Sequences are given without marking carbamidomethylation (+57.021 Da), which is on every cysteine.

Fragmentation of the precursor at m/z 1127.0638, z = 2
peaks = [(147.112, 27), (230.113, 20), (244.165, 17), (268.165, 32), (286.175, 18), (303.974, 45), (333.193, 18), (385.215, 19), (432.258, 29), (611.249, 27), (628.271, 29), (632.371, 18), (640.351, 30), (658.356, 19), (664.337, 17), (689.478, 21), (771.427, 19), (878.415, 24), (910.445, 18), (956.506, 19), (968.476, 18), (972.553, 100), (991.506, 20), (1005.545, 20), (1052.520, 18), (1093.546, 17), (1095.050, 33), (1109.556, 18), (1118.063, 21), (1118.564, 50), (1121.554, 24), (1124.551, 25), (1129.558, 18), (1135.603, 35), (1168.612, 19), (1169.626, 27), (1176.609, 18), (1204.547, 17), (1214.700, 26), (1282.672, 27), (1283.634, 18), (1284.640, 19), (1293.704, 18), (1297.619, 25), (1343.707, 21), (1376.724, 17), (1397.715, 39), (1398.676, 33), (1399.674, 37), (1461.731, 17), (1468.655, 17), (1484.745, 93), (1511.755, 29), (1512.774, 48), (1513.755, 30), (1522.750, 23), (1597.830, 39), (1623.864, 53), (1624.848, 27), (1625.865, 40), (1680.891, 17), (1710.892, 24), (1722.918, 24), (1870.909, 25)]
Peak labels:
* 147.112 = y_1
* 385.215 = y_3
* 1168.612 = y_11
* 1283.634 = y_12
* 1398.676 = y_13
* 1511.755 = y_14
* 1624.848 = y_15
* 628.271 = b_6
* 611.249 = b_6-NH3
* 1118.063 = prec-NH3++
* 1118.564 = prec-NH3++ isotope
* 1169.626 = y_11 isotope
* 1284.640 = y_12 isotope
* 1399.674 = y_13 isotope
* 1625.865 = y_15 isotope
Assignment: DGPLNMILDDGGDLTNLIHTK at M+1 (45%) or DGPLNMILDDGGDLTN(+0.98)LIHTK (25%)

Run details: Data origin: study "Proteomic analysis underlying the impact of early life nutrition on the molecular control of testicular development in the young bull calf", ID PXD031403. organism=Bos taurus. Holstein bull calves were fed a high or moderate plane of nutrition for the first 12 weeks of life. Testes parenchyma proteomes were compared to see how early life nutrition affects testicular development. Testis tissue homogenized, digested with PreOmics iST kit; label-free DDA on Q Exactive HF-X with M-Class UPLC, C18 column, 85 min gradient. The sample: material: testes parenchyma. Protease used: trypsin. Precursors were fragmented using HCD.